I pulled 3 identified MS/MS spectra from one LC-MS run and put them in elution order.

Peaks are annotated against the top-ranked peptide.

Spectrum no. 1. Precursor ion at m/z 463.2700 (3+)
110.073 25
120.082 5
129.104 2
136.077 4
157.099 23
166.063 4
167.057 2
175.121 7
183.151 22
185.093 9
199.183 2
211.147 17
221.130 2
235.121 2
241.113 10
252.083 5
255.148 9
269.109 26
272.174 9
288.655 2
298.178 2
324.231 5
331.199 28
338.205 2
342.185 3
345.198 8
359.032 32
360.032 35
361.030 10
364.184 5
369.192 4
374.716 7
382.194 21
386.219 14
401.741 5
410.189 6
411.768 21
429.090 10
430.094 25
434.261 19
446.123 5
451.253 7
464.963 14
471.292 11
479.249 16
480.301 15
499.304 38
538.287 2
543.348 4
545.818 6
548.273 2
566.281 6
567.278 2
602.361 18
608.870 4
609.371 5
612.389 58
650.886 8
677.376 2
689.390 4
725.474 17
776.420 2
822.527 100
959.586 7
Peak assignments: 110.073 (imm(H)); 157.099 (a2); 175.121 (y1); 183.151 (int PI-CO); 185.093 (b2); 211.147 (int PI); 235.121 (int HP); 241.113 (int MH-CO); 255.148 (y2-NH3); 269.109 (int MH); 272.174 (y2); 298.178 (b3); 324.231 (int PLI); 369.192 (y3-NH3); 382.194 (int IMH); 386.219 (y3); 411.768 (y7++); 434.261 (y11+++); 479.249 (int PIMH); 480.301 (y8++); 499.304 (y4); 538.287 (a5); 545.818 (y9++); 548.273 (b5-H2O); 566.281 (b5); 602.361 (y10++); 612.389 (y5); 650.886 (y11++); 689.390 (int PIMHPL); 725.474 (y6); 776.420 (b7); 822.527 (y7); 959.586 (y8)
Best candidate: SPIMHPLILNPR
Match probability: 99%
Other contenders: nothing close
Protein match: Transcription factor ETV6 (ETV6, P41212)

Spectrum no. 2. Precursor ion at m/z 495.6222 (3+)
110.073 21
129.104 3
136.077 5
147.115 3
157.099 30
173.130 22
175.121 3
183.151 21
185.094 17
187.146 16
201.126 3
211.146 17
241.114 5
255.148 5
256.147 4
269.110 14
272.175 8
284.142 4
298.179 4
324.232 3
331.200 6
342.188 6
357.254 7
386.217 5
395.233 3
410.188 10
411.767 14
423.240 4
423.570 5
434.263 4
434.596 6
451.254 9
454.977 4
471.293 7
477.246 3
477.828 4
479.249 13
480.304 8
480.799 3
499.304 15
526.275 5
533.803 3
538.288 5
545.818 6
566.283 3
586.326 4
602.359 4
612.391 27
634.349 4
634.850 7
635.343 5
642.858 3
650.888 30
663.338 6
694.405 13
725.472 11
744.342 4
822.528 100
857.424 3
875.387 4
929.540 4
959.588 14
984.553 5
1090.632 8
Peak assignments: 110.073 (imm(H)); 157.099 (a2); 175.121 (y1); 183.151 (int PI-CO); 185.094 (b2); 211.146 (int PI); 241.114 (int MH-CO); 255.148 (y2-NH3); 269.110 (int MH); 272.175 (y2); 298.179 (int SPI); 324.232 (int PLI); 342.188 (int PIM); 386.217 (y3); 395.233 (b4); 411.767 (y7++); 434.263 (y11+++); 434.596 (y11+++ isotope); 479.249 (int PIMH); 499.304 (y4); 526.275 (b5); 545.818 (y9++); 602.359 (y10++); 612.391 (y5); 635.343 (a6); 650.888 (y11++); 663.338 (b6); 694.405 (y12++); 725.472 (y6); 822.528 (y7); 959.588 (y8); 1090.632 (y9)
Best candidate: PSPIMHPLILNPR
Match probability: 99%
Other contenders: nothing close
Protein match: Transcription factor ETV6 (ETV6, P41212)

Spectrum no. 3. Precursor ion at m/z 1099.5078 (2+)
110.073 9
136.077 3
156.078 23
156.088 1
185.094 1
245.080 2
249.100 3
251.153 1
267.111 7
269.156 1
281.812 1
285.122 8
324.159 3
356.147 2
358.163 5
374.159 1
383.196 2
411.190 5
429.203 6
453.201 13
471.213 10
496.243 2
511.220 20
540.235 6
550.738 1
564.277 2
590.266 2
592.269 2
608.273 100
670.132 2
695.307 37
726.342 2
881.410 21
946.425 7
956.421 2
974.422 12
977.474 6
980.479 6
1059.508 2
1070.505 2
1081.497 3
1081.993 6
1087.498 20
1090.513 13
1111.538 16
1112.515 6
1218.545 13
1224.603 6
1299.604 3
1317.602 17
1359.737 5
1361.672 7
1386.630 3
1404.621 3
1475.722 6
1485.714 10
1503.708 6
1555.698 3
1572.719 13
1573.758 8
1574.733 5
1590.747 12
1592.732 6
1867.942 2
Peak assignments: 110.073 (imm(H)); 136.077 (imm(Y)); 156.078 (y1); 185.094 (int SP); 245.080 (b2); 251.153 (int HI); 267.111 (y2-H2O); 285.122 (y2); 324.159 (int PPE); 356.147 (int PEE); 358.163 (b3); 411.190 (b4-H2O); 429.203 (b4); 453.201 (int PPEE); 496.243 (int MNHI); 511.220 (y4); 590.266 (y5-H2O); 592.269 (b5); 608.273 (y5); 695.307 (y6); 881.410 (y8); 946.425 (a8); 974.422 (b8); 977.474 (y17++); 980.479 (y9); 1059.508 (a9); 1087.498 (b9); 1090.513 (prec-H2O++); 1218.545 (b10); 1224.603 (y11); 1299.604 (b11-H2O); 1317.602 (b11); 1361.672 (y12); 1386.630 (b12-H2O); 1475.722 (y13); 1485.714 (b13-H2O); 1503.708 (b13); 1590.747 (b14)
Best candidate: EDLAYMNHIMVSVSPPEEH
Match probability: 99%
Other contenders: nothing close
Protein match: Transcription factor ETV6 (ETV6, P41212)

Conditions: The sample was taken from Homo sapiens. Note that fragmentation was by HCD.